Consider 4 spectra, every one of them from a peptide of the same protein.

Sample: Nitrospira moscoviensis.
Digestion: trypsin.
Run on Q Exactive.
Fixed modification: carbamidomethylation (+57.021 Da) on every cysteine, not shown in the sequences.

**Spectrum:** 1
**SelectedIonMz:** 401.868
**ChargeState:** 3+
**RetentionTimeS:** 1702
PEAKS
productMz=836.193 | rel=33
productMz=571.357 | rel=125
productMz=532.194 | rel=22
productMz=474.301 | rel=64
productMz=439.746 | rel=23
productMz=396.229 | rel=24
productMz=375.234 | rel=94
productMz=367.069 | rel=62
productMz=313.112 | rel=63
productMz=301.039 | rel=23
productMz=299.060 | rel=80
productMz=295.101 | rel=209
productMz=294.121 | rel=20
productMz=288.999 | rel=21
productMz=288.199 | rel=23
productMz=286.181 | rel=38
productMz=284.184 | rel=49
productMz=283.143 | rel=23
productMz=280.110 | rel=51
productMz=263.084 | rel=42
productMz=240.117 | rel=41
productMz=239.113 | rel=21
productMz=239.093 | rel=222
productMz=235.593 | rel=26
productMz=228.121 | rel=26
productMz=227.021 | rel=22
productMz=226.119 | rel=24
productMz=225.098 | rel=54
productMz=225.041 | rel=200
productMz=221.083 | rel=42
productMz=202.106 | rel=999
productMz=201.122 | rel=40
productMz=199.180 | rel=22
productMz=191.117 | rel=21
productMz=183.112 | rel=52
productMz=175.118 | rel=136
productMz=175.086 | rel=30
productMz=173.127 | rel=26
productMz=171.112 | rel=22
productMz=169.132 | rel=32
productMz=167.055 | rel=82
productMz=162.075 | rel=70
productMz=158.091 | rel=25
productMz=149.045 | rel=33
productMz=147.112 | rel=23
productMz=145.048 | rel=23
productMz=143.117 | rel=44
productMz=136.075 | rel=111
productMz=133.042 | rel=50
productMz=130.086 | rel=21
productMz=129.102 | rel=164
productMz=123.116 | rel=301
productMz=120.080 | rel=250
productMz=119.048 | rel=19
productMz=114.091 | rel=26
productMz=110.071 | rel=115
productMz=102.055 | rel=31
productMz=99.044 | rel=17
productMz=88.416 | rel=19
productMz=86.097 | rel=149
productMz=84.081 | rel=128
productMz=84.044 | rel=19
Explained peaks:
175.12 y1
288.20 y2
375.23 y3
474.30 y4
571.36 y5
286.18 y5++
532.19 b4
158.09 y1-NH3
396.23 y7-H2O++
439.75 y8-H2O++
133.04 a1
280.11 a2
86.10 imm L/I
110.07 imm H
120.08 imm F
Peptide call: CFSHTPVSIR
Confidence in the match: very high

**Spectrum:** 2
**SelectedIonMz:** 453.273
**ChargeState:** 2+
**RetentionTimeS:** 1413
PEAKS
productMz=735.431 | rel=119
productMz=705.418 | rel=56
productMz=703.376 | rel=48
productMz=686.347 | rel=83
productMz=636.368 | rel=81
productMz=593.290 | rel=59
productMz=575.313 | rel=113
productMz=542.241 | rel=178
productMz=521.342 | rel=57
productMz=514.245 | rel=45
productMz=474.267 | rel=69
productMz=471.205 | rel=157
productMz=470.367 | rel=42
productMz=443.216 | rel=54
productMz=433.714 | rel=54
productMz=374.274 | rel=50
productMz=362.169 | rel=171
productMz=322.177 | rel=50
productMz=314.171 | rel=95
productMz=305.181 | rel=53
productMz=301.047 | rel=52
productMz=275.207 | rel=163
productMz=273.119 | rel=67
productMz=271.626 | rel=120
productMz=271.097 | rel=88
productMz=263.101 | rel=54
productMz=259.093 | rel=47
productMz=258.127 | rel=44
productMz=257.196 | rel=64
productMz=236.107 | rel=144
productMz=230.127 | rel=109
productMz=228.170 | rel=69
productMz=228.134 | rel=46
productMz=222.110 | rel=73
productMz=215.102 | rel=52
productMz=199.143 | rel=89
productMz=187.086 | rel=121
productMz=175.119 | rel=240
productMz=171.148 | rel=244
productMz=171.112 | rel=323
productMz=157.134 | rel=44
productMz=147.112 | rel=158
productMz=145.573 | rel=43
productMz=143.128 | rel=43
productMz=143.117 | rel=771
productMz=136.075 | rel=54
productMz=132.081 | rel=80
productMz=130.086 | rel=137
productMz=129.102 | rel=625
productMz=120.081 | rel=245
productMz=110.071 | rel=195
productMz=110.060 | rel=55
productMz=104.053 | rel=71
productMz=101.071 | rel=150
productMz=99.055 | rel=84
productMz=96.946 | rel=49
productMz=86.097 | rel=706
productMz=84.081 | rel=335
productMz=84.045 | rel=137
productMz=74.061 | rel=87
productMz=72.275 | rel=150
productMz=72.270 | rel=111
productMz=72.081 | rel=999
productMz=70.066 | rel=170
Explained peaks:
147.11 y1
275.21 y2
374.27 y3
521.34 y4
636.37 y5
735.43 y6
171.11 b2
129.10 y1-H2O
130.09 y1-NH3
257.20 y2-H2O
143.12 a2
314.17 int(VVD)
362.17 int(VDF)
72.08 imm V
84.08 imm K-NH3
120.08 imm F
Peptide call: AVVDFVKK
Confidence in the match: very high

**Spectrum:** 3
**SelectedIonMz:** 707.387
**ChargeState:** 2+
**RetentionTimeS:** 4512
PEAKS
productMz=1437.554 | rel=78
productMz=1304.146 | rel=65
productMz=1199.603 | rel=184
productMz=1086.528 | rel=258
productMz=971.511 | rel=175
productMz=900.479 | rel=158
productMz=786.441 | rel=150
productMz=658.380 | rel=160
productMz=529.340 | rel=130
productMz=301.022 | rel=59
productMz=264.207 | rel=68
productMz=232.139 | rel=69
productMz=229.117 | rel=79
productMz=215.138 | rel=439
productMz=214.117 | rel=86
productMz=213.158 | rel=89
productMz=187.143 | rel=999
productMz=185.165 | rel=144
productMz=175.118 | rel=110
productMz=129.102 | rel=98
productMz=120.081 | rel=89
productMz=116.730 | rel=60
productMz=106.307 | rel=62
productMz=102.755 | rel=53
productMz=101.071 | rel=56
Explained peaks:
175.12 y1
232.14 y2
529.34 y5
658.38 y6
786.44 y8
900.48 y9
971.51 y10
1086.53 y11
215.14 b2
187.14 a2
229.12 int(LD)
Peptide call: TILDANGAEALLGR
Confidence in the match: very high

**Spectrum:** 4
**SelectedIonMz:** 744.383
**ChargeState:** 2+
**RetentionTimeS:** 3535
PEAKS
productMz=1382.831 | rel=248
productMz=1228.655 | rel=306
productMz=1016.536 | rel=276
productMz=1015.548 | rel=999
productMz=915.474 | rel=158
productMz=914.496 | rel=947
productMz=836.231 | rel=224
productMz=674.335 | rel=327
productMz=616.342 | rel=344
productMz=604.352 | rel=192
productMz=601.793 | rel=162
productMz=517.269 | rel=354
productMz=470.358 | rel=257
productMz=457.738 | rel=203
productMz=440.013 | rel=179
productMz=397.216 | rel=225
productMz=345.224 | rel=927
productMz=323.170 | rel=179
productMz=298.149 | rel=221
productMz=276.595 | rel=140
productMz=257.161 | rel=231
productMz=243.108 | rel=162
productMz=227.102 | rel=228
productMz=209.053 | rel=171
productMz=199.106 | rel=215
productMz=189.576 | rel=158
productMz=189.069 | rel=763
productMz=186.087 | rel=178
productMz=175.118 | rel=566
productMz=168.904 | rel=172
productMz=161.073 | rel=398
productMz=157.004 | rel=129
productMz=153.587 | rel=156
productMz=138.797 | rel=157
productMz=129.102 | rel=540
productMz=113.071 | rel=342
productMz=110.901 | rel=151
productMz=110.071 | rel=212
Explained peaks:
175.12 y1
345.22 y3
517.27 y5
616.34 y6
914.50 y9
1015.55 y10
1228.66 y13
189.07 b2
161.07 a2
186.09 int(GQ)
Peptide call: GMAGGVTGQLVGDGLR
Confidence in the match: very high

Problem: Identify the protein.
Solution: DNA translocase FtsK 2 (ftsK, A0A0K2G7I9).

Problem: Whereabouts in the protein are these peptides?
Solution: CFSHTPVSIR (100-109), GMAGGVTGQLVGDGLR (145-160), TILDANGAEALLGR (668-681), AVVDFVKK (709-716).

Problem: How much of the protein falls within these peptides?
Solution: 48 of 809 residues covered (6%).